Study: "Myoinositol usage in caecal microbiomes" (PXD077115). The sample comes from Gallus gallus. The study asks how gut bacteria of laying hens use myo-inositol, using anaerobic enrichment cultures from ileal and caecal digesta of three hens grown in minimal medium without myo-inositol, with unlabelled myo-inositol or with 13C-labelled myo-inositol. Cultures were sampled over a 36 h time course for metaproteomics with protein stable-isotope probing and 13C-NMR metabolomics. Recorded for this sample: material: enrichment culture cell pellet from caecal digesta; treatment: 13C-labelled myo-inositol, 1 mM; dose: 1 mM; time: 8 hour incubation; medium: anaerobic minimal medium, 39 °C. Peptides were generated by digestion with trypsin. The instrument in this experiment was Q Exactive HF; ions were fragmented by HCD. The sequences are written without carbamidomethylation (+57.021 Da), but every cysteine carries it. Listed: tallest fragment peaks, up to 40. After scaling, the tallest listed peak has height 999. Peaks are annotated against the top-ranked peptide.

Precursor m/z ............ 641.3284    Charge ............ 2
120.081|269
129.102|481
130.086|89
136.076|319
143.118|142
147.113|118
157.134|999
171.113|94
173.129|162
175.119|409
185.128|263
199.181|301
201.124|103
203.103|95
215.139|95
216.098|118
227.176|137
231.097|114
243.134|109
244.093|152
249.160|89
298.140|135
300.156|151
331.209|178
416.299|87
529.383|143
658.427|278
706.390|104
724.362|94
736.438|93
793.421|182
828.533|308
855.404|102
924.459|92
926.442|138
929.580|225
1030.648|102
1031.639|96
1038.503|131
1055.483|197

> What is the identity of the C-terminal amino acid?
Residue: arginine (R).

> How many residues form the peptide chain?
A total of 11 residues.

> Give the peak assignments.
175.119 [y1]; 724.362 [y6]; 855.404 [y7]; 926.442 [y8]; 1055.483 [y9]; 227.176 [b2]; 199.181 [a2]; 136.076 [immonium Y]

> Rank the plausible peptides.
LLEAMEAYSVR
Match confidence: very high
Further peaks fit a co-eluting peptide: AIDALEGMKGDNADETTGIEIIKR/4 at m/z 640.83, with 185.128 [b2]; 300.156 [b3]; 416.299 [y3]; 529.383 [y4]; 658.427 [y5]; 828.533 [y7]; 929.580 [y8]